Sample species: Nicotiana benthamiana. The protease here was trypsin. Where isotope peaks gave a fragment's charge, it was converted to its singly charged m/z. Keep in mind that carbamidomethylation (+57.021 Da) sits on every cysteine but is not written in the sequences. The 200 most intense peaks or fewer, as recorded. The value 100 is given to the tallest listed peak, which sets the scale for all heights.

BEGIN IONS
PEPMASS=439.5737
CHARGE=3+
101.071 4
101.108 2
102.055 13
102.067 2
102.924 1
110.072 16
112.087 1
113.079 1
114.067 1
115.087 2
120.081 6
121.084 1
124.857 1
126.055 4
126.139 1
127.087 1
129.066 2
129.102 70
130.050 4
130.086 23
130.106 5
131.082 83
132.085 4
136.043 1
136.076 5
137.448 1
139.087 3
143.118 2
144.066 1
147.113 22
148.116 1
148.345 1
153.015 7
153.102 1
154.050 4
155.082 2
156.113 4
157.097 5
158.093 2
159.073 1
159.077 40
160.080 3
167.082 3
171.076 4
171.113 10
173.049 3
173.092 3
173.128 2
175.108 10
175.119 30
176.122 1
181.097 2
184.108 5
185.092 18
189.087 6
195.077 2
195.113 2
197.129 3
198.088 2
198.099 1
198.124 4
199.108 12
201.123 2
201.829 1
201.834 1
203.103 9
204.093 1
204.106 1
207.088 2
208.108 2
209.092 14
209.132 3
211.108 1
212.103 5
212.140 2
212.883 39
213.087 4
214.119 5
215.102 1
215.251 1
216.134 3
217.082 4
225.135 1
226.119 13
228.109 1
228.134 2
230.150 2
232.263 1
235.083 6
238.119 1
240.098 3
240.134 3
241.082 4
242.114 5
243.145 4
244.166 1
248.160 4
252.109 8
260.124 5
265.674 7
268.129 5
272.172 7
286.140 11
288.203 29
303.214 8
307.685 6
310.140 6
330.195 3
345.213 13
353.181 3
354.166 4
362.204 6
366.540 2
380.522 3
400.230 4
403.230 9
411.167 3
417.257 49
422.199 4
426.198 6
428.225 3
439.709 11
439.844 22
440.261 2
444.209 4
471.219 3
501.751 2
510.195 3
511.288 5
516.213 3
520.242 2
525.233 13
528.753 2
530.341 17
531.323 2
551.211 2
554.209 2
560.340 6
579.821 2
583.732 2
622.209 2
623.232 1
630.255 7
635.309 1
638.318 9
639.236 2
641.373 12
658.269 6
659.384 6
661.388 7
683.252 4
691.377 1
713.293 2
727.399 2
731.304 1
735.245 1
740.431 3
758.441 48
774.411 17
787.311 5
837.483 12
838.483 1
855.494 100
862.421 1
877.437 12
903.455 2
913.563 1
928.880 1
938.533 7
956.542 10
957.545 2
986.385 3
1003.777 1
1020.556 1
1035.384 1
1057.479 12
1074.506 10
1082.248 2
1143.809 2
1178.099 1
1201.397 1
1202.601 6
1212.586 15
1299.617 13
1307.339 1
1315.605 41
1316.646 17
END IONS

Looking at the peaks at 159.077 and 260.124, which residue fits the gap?
The observed gap, 101.047, agrees with the residue mass of threonine (T), 101.048.

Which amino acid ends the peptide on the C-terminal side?
Lysine, symbol K.

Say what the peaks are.
101.108 = imm K; 129.102 = y(1)-H2O; 130.086 = y(1)-NH3; 130.106 = y(1)-H2O+i; 131.082 = a(2); 132.085 = a(2)+i; 147.113 = y(1); 148.116 = y(1)+i; 159.077 = b(2); 160.080 = b(2)+i; 230.150 = y(2)-H2O; 242.114 = b(3)-H2O; 248.160 = y(2); 260.124 = b(3); 268.129 = int. PTS-H2O; 286.140 = int. PTS; 345.213 = y(3); 444.209 = b(5)-H2O; 511.288 = int. PPTSK; 560.340 = y(5); 579.821 = y(11)^2; 638.318 = b(7)-H2O; 661.388 = y(6); 740.431 = y(7)-H2O; 758.441 = y(7); 837.483 = y(8)-H2O; 838.483 = y(8)-H2O+i; 855.494 = y(8); 938.533 = y(9)-H2O; 956.542 = y(9); 957.545 = y(9)+i

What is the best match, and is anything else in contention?
SATTTPPTSKPTK, probability 99%

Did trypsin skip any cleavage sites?
Missed sites: 0.

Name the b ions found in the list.
b2 and b3.

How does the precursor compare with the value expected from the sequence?
Error in ppm: +0.7 (calculated m/z 439.5734).